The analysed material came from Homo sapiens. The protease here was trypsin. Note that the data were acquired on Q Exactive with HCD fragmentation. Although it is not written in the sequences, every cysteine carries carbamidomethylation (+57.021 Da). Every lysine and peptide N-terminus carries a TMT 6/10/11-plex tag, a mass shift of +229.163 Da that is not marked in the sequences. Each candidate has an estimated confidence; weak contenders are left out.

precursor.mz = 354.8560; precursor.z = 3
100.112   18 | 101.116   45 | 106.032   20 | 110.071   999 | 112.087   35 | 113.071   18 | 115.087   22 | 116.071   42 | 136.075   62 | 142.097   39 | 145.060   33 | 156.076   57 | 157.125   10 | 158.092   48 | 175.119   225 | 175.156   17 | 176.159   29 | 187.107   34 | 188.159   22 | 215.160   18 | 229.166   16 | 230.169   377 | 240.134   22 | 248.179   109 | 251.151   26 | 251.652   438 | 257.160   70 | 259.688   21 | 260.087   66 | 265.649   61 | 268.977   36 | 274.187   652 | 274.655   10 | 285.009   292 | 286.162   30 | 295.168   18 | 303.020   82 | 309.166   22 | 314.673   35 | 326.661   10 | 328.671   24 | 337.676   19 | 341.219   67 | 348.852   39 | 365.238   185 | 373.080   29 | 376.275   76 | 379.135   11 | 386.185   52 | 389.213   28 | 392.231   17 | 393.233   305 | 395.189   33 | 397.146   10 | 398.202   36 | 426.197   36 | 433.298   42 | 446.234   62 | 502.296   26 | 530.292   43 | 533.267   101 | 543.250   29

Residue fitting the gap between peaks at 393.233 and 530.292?
That is a gap of 137.059, so it matches histidine (H) (residue mass 137.059).

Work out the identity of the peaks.
* 175.12 = y1
* 274.19 = y2
* 389.21 = y3
* 446.23 = y4
* 533.27 = y5
* 393.23 = b1
* 530.29 = b2
* 265.65 = b2++
* 309.17 = b3++
* 337.68 = b4++
* 395.19 = b5++
* 158.09 = y1-NH3
* 257.16 = y2-NH3
* 326.66 = y6-H2O++
* 328.67 = b4-H2O++
* 386.19 = b5-H2O++
* 365.24 = a1
* 502.30 = a2
* 348.85 = prec-H2O+++
* 145.06 = internal SG
* 260.09 = internal SGD
* 397.15 = internal HSGD
* 110.07 = H immonium
* 112.09 = R-NH3 immonium
* 136.08 = Y immonium
* 230.17 = whole tag

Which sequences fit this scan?
YHSGDVR (prob. 99%)

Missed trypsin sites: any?
No missed sites.

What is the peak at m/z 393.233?
m/z 393.233 is labelled b1, which refers to the first residue (Y), charge 1+.